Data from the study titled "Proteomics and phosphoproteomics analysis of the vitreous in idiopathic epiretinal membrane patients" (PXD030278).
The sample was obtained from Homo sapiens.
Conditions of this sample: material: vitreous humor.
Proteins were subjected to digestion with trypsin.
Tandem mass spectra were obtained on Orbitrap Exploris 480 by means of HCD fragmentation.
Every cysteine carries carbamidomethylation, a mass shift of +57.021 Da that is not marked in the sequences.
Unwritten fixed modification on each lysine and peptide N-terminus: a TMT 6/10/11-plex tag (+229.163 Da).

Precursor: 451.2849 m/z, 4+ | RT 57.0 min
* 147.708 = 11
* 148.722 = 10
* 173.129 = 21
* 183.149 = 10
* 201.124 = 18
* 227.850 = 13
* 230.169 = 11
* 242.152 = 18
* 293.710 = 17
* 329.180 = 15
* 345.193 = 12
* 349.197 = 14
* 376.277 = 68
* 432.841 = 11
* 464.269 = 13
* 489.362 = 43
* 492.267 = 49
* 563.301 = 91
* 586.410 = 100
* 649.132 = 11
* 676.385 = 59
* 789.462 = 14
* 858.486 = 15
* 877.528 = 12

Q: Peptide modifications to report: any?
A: No.

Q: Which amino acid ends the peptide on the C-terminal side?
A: K, lysine.

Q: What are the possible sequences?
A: DFALLSLQVPLK, very strong

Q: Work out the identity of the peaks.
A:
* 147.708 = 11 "unassigned"
* 148.722 = 10 "unassigned"
* 173.129 = 21 "internal LS-CO"
* 183.149 = 10 "unassigned"
* 201.124 = 18 "internal LS"
* 227.850 = 13 "unassigned"
* 230.169 = 11 "cleaved tag"
* 242.152 = 18 "unassigned"
* 293.710 = 17 "y3++"
* 329.180 = 15 "internal SLQ"
* 345.193 = 12 "b1"
* 349.197 = 14 "unassigned"
* 376.277 = 68 "y1"
* 432.841 = 11 "unassigned"
* 464.269 = 13 "a2"
* 489.362 = 43 "y2"
* 492.267 = 49 "b2"
* 563.301 = 91 "b3"
* 586.410 = 100 "y3"
* 649.132 = 11 "unassigned"
* 676.385 = 59 "b4"
* 789.462 = 14 "b5"
* 858.486 = 15 "b6-H2O"
* 877.528 = 12 "unassigned"